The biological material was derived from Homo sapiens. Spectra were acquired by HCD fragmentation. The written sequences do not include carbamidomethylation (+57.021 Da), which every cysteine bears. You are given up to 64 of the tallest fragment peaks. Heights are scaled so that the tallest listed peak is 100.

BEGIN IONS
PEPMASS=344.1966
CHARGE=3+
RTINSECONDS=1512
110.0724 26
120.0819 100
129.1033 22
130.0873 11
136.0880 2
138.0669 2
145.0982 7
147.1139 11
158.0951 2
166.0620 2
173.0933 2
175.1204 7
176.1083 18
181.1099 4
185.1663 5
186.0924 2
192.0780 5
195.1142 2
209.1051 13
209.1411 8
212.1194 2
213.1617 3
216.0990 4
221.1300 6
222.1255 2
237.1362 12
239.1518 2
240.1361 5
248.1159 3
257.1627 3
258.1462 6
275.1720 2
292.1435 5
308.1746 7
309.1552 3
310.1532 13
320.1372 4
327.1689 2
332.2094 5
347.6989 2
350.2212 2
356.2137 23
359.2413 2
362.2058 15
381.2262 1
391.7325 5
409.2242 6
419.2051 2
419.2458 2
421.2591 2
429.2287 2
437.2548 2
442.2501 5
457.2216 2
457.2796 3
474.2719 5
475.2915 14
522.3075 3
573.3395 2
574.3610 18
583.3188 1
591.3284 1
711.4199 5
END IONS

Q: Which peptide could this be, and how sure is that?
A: FTAHVLSQK (confidence 0.99)

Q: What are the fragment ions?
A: 120.0819 -> imm(F) | 110.0724 -> imm(H) | 356.2137 -> y6++ | 129.1033 -> y1-H2O | 574.3610 -> y5 | 362.2058 -> y3 | 475.2915 -> y4 | 209.1051 -> internal-AH | 310.1532 -> internal-TAH | 237.1362 -> internal-HV | 147.1139 -> y1 | 130.0873 -> y1-NH3 | 209.1411 -> internal-HV-CO | 308.1746 -> internal-AHV | 409.2242 -> internal-TAHV | 258.1462 -> y2-NH3 | 221.1300 -> a2 | 391.7325 -> y7++ | 185.1663 -> internal-VL-CO | 711.4199 -> y6 | 292.1435 -> internal-TAH-H2O | 216.0990 -> internal-SQ | 181.1099 -> internal-AH-CO | 257.1627 -> y2-H2O | 457.2796 -> y4-H2O | 213.1617 -> internal-VL | 173.0933 -> y3-NH3++ | 275.1720 -> y2 | 429.2287 -> a4 | 457.2216 -> b4 | 350.2212 -> internal-HVL | 421.2591 -> internal-AHVL | 437.2548 -> internal-HVLS | 347.6989 -> y6-NH3++